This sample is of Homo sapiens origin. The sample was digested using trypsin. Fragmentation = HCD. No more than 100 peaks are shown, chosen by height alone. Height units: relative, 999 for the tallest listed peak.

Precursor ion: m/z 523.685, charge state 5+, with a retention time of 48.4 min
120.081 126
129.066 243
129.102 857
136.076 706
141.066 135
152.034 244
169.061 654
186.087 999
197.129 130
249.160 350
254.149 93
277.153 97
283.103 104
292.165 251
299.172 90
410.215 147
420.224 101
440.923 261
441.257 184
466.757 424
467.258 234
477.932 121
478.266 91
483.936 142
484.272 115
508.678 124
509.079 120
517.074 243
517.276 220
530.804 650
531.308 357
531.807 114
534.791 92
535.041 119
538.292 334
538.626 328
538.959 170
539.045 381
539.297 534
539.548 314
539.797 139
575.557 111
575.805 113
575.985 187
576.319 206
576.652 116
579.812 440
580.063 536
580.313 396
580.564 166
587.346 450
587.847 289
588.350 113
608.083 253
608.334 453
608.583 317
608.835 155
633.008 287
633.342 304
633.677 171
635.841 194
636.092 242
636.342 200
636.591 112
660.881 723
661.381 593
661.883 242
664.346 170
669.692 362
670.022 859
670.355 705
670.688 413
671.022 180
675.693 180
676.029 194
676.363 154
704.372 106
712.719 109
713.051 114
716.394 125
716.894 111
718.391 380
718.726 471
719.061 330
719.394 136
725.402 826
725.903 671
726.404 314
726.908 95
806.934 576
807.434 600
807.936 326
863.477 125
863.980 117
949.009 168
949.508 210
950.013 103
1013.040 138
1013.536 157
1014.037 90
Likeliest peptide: GQIYKQGNLYEFLKLTGWRGSR
Est. probability: 99%
Mods: none
Formula: C120H184N34O32
Theoretical neutral mass: 2613.3816 Da
Bonds covered: 13 of 21
Protein match: 5'-nucleotidase domain-containing protein 3 (NT5DC3, Q86UY8)
Residues: 362-383
Measured neutral mass: 2613.389 Da
Annotated peaks: 186.087 b(2); 725.402 y(12)^2; 660.881 y(11)^2; 136.076 immonium Y; 725.903 y(12)^2+i; 169.061 b(2)-NH3; 530.804 y(9)^2; 807.434 y(13)^2+i; 661.381 y(11)^2+i; 806.934 y(13)^2; 587.346 y(10)^2; 466.757 y(8)^2; 718.391 b(6); 531.308 y(9)^2+i; 249.160 internal IY-CO; 538.292 y(13)^3; 538.626 y(13)^3+i; 807.936 y(13)^2+2i; 726.404 y(12)^2+2i; 633.342 b(16)^3+i; 587.847 y(10)^2+i; 633.008 b(16)^3; 440.923 y(11)^3; 292.165 internal YK; 661.883 y(11)^2+2i; 467.258 y(8)^2+i; 949.508 b(16)^2+i; 576.319 y(14)^3+i; 676.029 y(17)^3+i; 575.985 y(14)^3; 441.257 y(11)^3+i; 675.693 y(17)^3; 633.677 b(16)^3+2i; 538.959 y(13)^3+2i; 949.009 b(16)^2; 1013.536 y(17)^2+i; 676.363 y(17)^3+2i; 410.215 y(7)^2; 483.936 y(12)^3; 1013.040 y(17)^2; 719.394 b(6)+i; 120.081 immonium F; 863.477 y(14)^2; 716.394 y(12)-H2O^2; 863.980 y(14)^2+i; 576.652 y(14)^3+2i; 484.272 y(12)^3+i; 531.807 y(9)^2+2i; 588.350 y(10)^2+2i; 716.894 y(12)-H2O^2+i; 950.013 b(16)^2+2i; 420.224 internal YKQ; 277.153 internal IY; 726.908 y(12)^2+3i; 299.172 b(3); 1014.037 y(17)^2+2i